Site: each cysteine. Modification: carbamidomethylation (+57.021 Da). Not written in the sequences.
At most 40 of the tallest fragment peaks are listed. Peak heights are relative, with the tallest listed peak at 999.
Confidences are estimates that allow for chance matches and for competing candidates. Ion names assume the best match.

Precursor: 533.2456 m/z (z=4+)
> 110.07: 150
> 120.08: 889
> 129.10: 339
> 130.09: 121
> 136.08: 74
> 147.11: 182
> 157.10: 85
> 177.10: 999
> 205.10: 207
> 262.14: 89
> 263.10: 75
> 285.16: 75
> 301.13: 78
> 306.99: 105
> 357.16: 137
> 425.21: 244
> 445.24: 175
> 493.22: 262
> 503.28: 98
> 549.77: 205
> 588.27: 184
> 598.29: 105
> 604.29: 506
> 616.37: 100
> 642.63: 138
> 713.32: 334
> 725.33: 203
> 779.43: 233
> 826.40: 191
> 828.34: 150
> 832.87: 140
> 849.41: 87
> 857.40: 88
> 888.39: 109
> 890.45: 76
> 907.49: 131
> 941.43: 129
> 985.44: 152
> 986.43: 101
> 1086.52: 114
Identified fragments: y1 at 147.11; y2 at 262.14; y3 at 425.21; y4 at 588.27; y5 at 725.33; y6 at 888.39; y7 at 985.44; y7++ at 493.22; y8++ at 549.77; y13++ at 857.40; y14+++ at 604.29; y15+++ at 642.63; b2 at 205.10; y1-H2O at 129.10; y1-NH3 at 130.09; a2 at 177.10; internal FD at 263.10; internal YH at 301.13; internal PNTRE at 598.29; internal PNTRED at 713.32; immonium H at 110.07; immonium F at 120.08; immonium Y at 136.08
Candidates, best first:
* GFDPNTREDLPYHYYDK (0.99)
Mods: none
Monoisotopic mass: 2128.9490 Da
Intensity explained: 73%
Bond coverage: 11 of 16
Protein's organism: Homo sapiens
Observed mass: 2128.953 Da

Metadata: This one is from Homo sapiens. The method of fragmentation was HCD.